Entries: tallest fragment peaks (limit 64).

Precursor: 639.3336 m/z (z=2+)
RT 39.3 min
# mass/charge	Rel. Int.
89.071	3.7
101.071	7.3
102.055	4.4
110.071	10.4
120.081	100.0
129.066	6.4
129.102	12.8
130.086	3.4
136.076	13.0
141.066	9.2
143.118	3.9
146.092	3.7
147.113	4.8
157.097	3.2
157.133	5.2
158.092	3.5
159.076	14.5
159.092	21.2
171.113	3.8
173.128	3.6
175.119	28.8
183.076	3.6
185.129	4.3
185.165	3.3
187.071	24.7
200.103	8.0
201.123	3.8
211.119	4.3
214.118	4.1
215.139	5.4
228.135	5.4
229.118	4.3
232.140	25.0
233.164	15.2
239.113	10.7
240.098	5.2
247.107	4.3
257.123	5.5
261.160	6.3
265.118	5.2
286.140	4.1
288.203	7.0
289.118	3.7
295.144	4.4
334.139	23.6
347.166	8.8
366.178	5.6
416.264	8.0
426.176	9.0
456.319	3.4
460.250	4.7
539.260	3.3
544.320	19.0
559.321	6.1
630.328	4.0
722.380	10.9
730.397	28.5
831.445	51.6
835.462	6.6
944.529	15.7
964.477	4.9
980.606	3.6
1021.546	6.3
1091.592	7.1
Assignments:
101.07 → Imm-Q
102.06 → Imm-E
120.08 → Imm-F
158.09 → y(1)-NH3
159.08 → a(2)
159.09 → Imm-W
175.12 → y(1)
187.07 → b(2)
215.14 → internal-LT
233.16 → internal-FL-CO
257.12 → internal-QQ
261.16 → internal-FL
288.20 → y(2)
334.14 → b(3)
416.26 → y(3)
544.32 → y(4)
630.33 → parent-H2O^2
730.40 → y(5)
831.45 → y(6)
944.53 → y(7)
1091.59 → y(8)
Putative peptide: GEFLTWQQIR (0.99)
PTMs: none | Molecular formula: C59H88N16O16 | Calculated mass: 1276.6564 Da | Precursor error: -3.0 ppm | Cleavages seen: 8 of 9 | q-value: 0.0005 | Order not shown by the fragments: G1-E2

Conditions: Digestion: trypsin. Mass spectrometer: Q Exactive.